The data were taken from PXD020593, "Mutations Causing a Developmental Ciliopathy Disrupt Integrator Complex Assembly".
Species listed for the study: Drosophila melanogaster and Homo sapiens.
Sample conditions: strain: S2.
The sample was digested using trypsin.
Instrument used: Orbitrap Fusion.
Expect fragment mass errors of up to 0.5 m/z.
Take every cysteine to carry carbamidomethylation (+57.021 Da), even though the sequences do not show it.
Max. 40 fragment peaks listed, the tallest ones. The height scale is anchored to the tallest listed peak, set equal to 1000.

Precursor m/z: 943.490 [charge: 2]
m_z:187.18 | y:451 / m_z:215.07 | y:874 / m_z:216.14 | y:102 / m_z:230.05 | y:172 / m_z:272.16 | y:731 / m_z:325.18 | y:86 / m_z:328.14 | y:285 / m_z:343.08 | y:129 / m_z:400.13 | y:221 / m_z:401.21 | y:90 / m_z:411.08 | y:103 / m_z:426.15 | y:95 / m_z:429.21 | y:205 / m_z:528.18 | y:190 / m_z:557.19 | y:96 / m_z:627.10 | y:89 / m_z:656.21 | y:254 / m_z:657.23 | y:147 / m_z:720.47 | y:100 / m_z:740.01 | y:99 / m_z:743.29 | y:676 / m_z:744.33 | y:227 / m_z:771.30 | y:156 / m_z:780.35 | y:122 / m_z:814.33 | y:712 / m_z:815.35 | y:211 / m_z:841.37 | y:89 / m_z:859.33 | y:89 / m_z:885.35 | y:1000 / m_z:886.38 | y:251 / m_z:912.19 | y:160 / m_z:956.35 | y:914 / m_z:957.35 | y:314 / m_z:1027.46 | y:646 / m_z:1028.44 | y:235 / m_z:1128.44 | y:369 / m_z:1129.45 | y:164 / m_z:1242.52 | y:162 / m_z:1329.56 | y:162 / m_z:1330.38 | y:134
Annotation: 272.16 is y2+ +PR, 400.13 is y3+ +Q, 528.18 is y4+ +Q, 656.21 is y5+ +Q, 743.29 is y6+ +S, 814.33 is y7+ +A, 885.35 is y8+ +A, 956.35 is y9+ +A, 1027.46 is y10+ +A, 1128.44 is y11+ +T, 1242.52 is y12+ +N, 1329.56 is y13+ +S, 215.07 is b2+ +TI, 328.14 is b3+ +I, 429.21 is b4+ +T, 557.19 is b5+ +Q, 859.33 is b8+ +SNT, 720.47 is y14-H2O++, 411.08 is b4-H2O+, 841.37 is b8-H2O+, 187.18 is a2+, 744.33 is y6+ 13C, 815.35 is y7+ 13C, 886.38 is y8+ 13C, 957.35 is y9+ 13C, 1028.44 is y10+ 13C, 1129.45 is y11+ 13C, 1330.38 is y13+ 13C
Peptide: TIITQSNTAAAASQQQPR (0.99)
Mods: none
Monoisotopic mass: 1884.9654 Da
Intensity explained: 87%
Backbone bonds with an ion: 15 of 17
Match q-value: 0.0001
Taxon: Drosophila melanogaster
Precursor neutral mass: 1884.965 Da